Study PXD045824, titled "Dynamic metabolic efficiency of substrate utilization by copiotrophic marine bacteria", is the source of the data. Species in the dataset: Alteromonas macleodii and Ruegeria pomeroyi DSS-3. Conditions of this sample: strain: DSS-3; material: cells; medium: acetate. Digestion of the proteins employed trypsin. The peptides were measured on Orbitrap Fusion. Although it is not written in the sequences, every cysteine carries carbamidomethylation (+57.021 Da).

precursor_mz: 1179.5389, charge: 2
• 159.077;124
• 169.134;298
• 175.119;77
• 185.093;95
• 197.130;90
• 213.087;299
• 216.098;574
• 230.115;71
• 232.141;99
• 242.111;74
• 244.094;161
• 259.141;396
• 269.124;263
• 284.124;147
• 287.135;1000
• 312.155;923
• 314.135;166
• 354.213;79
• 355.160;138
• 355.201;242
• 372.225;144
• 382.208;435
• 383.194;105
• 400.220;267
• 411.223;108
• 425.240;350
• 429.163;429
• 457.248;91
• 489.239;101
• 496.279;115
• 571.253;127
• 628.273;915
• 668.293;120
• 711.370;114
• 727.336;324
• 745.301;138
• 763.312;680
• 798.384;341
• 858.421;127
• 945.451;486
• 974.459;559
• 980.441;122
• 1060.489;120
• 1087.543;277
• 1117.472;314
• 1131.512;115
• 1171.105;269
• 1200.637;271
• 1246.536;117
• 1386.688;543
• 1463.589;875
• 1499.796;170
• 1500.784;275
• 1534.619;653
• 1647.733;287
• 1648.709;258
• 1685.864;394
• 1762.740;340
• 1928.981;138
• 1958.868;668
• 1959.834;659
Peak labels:
159.08 b2+
169.13 internal-PV-CO
197.13 internal-PV
216.10 b3+
259.14 a4+
269.12 b4-H2O+
287.14 b4+
312.16 internal-PVD
372.23 a5+
382.21 b5-H2O+
400.22 b5+
411.22 y3+
425.24 internal-LPVD
496.28 internal-PVDLA
571.25 y4+
628.27 y5+
711.37 b8+
727.34 y6+
798.38 y7+
945.45 y8+
1060.49 y9+
1131.51 y10+
1246.54 y11+
1463.59 y13+
1534.62 y14+
1647.73 y15+
1762.74 y16+
1958.87 y18+
Interpretation: SAGALPVDLAGCDADFAVGCTYK, 99%
Molecular formula: C101H156N26O35S2; Calculated monoisotopic mass: 2357.0668 Da; Share of listed intensity explained: 58%; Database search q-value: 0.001; Source protein: Kynureninase (kynU, Q5LPM4); Precursor neutral mass: 2357.063 Da